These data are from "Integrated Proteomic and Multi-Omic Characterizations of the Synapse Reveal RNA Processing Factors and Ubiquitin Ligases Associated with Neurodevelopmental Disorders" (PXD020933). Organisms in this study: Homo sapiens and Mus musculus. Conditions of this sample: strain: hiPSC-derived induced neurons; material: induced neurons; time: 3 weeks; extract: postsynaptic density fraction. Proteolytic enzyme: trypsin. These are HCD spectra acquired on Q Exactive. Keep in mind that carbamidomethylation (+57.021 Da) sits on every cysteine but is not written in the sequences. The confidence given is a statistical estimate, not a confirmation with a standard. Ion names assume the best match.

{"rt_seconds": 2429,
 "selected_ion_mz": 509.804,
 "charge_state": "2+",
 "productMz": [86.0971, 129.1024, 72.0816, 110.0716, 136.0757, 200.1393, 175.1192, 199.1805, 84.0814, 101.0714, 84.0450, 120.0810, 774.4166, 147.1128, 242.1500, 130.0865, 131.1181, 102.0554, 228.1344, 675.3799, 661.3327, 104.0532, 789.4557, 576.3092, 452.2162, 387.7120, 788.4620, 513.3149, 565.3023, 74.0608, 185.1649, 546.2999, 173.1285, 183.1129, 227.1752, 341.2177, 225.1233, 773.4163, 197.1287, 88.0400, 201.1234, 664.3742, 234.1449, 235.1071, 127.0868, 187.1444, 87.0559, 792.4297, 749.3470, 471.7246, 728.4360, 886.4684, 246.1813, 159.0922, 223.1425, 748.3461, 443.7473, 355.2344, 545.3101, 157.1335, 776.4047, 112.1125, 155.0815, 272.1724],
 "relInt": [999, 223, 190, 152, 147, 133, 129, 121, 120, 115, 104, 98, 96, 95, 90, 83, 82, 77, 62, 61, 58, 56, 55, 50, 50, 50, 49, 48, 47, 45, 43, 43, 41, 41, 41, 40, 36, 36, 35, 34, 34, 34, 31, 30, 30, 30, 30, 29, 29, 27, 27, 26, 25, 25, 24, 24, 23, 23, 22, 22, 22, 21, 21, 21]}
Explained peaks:
72.0816,imm(V)
84.0450,imm(Q-17)
84.0814,imm(K-17)
86.0971,imm(L/I)
101.0714,imm(Q)
104.0532,imm(M)
129.1024,y1-18
130.0865,y1-17
147.1128,y1
199.1805,a2
200.1393,QV-28 internal
227.1752,b2
228.1344,QV internal
234.1449,y2
242.1500,LQ internal
341.2177,LQV internal
355.2344,b3
387.7120,y7-18^2+
452.2162,y4
565.3023,y5
664.3742,y6
728.4360,y7-64
774.4166,y7-18
792.4297,y7
Suggested sequence: LLQVIAM[+15.9949]SK
How sure: very strong, 99%
Mods: oxidation on M7
Monoisotopic mass: 1017.5893 Da
Explained intensity: 61%
Bonds covered: 6 of 8
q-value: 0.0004
Observed mass: 1017.593 Da
Stretches of unproven order: A6-M7